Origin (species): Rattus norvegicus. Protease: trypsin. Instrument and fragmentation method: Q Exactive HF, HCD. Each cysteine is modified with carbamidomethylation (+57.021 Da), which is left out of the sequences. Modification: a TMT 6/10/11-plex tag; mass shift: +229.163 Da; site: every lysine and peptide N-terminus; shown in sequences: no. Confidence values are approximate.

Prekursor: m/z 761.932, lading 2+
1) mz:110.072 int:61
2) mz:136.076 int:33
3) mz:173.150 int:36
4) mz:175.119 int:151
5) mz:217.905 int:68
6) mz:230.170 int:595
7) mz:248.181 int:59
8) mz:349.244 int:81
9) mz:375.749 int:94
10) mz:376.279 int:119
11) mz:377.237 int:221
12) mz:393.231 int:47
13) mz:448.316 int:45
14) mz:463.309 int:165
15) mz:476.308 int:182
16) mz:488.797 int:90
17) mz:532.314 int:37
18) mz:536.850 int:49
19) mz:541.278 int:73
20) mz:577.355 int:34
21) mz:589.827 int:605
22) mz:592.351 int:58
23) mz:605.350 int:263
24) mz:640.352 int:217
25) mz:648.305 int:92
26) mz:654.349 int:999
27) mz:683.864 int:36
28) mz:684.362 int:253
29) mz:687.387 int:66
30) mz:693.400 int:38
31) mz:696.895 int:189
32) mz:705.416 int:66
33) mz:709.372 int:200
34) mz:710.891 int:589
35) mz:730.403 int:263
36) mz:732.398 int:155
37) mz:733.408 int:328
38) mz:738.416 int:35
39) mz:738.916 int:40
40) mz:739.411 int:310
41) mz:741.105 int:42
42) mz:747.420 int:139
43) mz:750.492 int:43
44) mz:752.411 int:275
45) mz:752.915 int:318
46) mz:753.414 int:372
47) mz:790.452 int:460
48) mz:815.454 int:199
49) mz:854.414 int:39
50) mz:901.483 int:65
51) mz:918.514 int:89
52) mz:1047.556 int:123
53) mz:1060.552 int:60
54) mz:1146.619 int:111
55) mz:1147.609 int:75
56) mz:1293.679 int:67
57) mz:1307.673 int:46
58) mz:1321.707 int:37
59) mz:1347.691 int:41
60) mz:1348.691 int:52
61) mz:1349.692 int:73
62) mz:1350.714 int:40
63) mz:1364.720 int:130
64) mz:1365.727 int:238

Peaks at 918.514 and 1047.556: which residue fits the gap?
Gap of 129.042 observed, consistent with residue mass 129.043 for glutamate (E).

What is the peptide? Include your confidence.
FVEQPTESK
Conf.: 99%
Close rivals: none in contention

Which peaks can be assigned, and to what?
* 230.170 = cleaved tag
* 790.452 = y_5+
* 753.414 = parent-NH3++
* 733.408 = b_4+
* 752.915 = parent-H2O++
* 605.350 = b_3+
* 377.237 = b_1+
* 476.308 = b_2+
* 463.309 = y_2+
* 1047.556 = y_7+
* 376.279 = y_1+
* 1146.619 = y_8+
* 918.514 = y_6+
* 349.244 = a_1+
* 705.416 = a_4+
* 901.483 = y_6-NH3+
* 1060.552 = b_7+
* 592.351 = y_3+
* 448.316 = a_2+
* 693.400 = y_4+
* 577.355 = a_3+

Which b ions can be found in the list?
b1, b2, b3, b4 and b7.

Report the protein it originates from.
Coiled-coil domain containing 149 (Ccdc149, A0A8I6ARX4), residues 387 to 395.